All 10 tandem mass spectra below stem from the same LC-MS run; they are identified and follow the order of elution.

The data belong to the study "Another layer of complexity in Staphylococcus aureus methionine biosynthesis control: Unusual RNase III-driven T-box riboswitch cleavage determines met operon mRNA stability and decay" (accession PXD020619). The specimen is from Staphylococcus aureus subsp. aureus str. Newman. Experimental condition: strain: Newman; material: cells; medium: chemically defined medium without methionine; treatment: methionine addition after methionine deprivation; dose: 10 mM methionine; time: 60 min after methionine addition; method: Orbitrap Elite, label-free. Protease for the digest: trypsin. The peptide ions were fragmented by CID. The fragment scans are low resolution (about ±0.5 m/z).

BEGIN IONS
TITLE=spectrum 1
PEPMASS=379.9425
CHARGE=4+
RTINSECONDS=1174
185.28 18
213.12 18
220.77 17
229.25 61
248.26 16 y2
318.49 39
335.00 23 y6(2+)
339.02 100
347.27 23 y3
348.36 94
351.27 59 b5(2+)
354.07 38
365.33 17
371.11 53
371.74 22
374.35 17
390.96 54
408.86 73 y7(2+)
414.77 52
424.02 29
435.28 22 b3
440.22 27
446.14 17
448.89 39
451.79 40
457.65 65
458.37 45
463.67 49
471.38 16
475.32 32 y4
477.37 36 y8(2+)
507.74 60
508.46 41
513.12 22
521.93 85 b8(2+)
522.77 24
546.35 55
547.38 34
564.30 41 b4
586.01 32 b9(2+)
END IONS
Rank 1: RMFEHFGHQVTK
Match probability: 99%

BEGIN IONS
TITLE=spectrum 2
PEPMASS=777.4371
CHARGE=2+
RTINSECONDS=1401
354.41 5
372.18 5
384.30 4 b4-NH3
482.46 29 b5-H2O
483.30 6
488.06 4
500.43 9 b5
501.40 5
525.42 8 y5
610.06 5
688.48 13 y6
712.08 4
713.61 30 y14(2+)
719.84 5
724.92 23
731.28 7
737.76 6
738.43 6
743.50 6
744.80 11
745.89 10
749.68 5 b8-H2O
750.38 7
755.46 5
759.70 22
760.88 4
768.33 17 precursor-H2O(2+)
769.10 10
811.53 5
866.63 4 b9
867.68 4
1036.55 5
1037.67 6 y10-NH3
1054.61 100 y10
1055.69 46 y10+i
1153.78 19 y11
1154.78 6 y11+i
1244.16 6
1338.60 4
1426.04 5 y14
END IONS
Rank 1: KSGKVPAVVYGYGTK
Match probability: 99%

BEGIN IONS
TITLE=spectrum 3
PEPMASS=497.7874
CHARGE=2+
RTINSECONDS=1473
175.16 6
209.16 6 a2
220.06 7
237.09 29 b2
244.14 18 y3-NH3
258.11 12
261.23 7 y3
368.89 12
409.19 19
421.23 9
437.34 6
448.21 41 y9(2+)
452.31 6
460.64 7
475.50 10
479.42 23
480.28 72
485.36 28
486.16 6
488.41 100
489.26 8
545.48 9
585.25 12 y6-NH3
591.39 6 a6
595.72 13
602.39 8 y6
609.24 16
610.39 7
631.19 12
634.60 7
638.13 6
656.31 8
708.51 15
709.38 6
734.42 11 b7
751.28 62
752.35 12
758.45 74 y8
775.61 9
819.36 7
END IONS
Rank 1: VHGVILDGGK
Match probability: 99%

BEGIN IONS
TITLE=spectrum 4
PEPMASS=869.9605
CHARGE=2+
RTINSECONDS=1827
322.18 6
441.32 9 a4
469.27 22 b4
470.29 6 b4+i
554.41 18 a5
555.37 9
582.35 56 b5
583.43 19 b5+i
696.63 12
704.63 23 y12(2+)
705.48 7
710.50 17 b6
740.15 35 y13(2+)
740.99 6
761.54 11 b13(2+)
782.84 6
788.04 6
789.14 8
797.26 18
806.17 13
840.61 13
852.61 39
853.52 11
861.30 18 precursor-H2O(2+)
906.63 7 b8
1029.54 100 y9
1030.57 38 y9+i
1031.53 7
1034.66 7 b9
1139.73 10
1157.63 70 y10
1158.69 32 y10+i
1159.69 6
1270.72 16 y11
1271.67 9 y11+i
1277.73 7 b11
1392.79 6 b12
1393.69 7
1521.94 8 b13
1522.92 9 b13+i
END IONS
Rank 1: FIAHIKPVQNEDEAK
Match probability: 99%

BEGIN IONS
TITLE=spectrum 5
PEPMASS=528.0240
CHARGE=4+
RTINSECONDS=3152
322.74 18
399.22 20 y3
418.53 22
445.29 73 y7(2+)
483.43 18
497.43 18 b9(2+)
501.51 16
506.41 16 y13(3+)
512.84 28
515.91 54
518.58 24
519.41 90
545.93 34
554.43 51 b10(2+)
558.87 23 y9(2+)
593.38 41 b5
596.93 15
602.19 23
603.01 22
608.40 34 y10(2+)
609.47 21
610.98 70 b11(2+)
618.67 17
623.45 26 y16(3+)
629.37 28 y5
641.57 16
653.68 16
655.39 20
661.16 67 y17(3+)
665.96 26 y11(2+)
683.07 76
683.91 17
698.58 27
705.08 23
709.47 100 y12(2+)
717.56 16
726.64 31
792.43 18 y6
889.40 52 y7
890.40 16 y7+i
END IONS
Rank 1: KIVDHVSDVNLPYTEHSR
Match probability: 99%

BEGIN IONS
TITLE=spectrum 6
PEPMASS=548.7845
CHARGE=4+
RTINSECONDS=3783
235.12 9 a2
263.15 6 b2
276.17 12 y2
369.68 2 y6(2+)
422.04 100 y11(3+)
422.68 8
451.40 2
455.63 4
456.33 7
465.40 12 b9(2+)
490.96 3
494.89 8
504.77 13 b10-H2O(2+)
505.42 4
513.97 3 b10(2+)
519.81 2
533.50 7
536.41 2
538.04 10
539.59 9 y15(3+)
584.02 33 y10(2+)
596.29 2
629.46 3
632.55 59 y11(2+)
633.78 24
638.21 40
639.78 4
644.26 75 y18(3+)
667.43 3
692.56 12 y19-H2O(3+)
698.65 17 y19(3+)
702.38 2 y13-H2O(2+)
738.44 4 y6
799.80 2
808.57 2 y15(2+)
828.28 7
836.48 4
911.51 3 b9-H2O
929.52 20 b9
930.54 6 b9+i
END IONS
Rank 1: VYGKEPPGTPPMTVPHLDTR
Match probability: 90%

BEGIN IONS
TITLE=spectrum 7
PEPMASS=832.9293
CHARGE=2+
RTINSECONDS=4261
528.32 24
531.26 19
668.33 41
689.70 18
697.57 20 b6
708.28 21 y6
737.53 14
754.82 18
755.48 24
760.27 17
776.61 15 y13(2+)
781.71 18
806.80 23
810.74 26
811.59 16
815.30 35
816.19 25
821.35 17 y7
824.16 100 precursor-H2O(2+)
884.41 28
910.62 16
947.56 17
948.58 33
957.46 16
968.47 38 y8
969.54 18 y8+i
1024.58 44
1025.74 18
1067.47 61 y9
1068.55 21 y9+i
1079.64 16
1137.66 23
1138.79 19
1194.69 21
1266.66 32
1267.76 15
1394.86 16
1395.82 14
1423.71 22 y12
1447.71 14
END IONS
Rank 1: IKDQIVFIDDDSEK
Match probability: 90%

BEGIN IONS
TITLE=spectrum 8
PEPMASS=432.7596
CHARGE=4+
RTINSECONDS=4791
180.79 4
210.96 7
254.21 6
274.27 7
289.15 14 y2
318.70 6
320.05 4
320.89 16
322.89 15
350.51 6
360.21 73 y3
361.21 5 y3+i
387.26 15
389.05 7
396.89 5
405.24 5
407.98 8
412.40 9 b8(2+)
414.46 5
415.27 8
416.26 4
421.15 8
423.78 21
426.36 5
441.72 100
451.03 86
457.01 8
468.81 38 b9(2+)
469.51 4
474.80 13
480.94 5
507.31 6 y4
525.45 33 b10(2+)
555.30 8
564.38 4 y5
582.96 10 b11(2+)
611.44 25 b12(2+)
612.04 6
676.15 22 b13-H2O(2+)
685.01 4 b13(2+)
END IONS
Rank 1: AKKPTALIILDGFANR
Match probability: 90%

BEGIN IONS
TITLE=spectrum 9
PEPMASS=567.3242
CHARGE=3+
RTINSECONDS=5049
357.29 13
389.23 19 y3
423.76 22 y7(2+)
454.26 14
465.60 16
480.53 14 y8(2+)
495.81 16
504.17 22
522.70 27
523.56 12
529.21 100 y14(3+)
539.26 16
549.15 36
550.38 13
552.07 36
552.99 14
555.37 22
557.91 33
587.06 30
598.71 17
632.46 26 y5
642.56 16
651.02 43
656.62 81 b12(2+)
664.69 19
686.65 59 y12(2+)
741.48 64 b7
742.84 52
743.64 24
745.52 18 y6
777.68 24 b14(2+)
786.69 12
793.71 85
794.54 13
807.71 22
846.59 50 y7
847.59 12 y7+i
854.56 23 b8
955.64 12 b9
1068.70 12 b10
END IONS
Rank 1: DGRLEGLITIKDIEK
Match probability: 99%

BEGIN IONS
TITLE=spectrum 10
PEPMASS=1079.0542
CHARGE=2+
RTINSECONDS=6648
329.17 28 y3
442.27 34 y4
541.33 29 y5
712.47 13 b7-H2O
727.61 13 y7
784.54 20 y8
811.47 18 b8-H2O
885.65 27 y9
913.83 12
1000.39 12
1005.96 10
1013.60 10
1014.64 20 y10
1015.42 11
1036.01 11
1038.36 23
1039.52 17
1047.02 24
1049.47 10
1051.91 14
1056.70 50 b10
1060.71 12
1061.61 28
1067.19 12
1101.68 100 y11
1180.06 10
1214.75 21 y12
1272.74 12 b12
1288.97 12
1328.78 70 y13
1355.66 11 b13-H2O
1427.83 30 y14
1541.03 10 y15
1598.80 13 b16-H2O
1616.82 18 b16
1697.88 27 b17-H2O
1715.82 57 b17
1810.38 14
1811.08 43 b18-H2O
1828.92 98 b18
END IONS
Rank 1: TVDGEDIVNISETGSVVLPGR
Match probability: 99%